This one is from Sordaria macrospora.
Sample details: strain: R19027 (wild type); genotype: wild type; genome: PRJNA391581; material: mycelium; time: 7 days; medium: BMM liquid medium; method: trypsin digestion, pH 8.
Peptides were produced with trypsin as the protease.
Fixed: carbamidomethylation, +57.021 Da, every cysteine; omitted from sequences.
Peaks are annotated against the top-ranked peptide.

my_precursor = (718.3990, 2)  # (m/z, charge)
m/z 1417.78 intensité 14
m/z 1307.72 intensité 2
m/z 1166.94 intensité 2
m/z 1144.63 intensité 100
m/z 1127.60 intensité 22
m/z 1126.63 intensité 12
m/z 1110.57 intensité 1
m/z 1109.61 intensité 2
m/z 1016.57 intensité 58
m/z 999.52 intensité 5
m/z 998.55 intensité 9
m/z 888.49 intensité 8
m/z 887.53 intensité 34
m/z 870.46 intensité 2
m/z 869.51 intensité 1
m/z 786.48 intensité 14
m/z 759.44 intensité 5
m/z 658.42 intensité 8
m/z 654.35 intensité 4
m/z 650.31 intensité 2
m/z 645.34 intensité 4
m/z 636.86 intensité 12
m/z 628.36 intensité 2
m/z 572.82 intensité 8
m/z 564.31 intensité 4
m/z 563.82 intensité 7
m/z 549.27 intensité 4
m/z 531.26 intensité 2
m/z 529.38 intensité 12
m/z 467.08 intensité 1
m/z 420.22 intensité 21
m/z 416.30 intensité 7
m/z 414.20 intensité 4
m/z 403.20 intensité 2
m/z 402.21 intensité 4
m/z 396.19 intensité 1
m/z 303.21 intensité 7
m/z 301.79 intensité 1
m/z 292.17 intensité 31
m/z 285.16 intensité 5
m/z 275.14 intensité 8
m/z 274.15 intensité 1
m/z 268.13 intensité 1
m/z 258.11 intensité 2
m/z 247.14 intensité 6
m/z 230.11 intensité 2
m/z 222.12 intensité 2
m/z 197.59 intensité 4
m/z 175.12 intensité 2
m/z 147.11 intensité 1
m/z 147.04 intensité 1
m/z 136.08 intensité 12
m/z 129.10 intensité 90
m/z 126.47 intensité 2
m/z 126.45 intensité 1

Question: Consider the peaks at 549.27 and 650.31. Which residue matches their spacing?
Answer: The spacing comes out at 101.04. That corresponds to threonine (T), residue mass 101.05.

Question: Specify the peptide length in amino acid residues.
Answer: Residues: 11.

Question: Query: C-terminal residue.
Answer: K, that is, lysine.

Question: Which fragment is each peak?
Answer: y1 (147.11); y2 (303.21); y3 (416.30); y4 (529.38); y5 (658.42); y6 (786.48); y7 (887.53); y8 (1016.57); y9 (1144.63); y9^2 (572.82); y10^2 (636.86); b2 (292.17); b3 (420.22); b4 (549.27); b5 (650.31); b10^2 (645.34); y1-H2O (129.10); y7-H2O (869.51); y9-H2O (1126.63); y9-NH3 (1127.60); y9-H2O^2 (563.82); y9-NH3^2 (564.31); y10-NH3^2 (628.36); b2-H2O (274.15); b2-NH3 (275.14); b3-H2O (402.21); b3-NH3 (403.20); b4-H2O (531.26); internal TQ (230.11); internal QE (258.11); imm Y (136.08)

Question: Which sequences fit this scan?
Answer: YKQETQELLRK, secure, 99%